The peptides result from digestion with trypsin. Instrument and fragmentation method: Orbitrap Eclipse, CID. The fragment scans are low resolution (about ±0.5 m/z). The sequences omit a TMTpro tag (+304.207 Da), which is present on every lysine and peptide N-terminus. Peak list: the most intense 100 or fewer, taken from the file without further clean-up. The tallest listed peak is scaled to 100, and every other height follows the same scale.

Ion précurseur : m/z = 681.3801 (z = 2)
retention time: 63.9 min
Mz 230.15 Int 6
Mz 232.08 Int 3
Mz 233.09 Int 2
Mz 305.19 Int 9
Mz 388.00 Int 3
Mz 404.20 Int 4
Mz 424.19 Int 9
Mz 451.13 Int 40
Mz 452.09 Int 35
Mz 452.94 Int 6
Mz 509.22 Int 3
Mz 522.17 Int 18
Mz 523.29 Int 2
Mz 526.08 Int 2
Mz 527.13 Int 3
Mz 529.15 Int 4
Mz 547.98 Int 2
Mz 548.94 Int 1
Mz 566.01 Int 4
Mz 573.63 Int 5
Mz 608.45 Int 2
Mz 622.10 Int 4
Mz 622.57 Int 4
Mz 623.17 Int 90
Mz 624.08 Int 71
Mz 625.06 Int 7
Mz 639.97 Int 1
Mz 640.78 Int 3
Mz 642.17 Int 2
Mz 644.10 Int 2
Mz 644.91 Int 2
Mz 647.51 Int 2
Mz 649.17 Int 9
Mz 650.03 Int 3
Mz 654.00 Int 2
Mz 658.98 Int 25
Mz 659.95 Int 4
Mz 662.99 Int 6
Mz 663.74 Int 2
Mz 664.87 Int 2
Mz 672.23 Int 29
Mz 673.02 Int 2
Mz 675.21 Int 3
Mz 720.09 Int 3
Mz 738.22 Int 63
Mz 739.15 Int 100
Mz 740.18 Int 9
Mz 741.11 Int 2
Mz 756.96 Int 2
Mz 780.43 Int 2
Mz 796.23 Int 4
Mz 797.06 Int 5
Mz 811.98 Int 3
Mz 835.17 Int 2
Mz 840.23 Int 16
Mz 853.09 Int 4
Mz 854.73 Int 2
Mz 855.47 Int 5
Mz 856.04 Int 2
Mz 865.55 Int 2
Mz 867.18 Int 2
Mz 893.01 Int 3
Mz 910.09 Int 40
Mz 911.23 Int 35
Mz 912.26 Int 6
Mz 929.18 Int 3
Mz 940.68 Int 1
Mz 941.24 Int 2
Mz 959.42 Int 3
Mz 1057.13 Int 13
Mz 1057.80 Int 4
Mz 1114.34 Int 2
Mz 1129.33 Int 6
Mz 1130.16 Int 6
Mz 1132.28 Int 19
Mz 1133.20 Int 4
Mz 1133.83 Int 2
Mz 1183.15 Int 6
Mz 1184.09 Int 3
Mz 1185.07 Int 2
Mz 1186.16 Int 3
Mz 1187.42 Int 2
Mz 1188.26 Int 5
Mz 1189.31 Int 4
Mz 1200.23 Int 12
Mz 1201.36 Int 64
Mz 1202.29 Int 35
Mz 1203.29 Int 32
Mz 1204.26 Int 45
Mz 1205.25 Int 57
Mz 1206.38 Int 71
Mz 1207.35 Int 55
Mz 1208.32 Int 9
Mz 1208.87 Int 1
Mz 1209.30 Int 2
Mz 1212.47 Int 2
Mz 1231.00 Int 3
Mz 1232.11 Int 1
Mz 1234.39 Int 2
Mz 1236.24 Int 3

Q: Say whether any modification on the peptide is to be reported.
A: No, nothing to report.

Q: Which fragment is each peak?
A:
424.19,a1
451.13,y1
509.22,b2
522.17,y2
523.29,y2 isotope
623.17,y3
672.23,precursor-H2O++
738.22,y4
739.15,b4
740.18,b4 isotope
835.17,y5-H2O
840.23,b5
910.09,y6

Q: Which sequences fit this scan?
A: FGDDTAK
Assignment confidence: very strong

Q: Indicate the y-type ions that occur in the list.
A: y1, y2, y3, y4 and y6.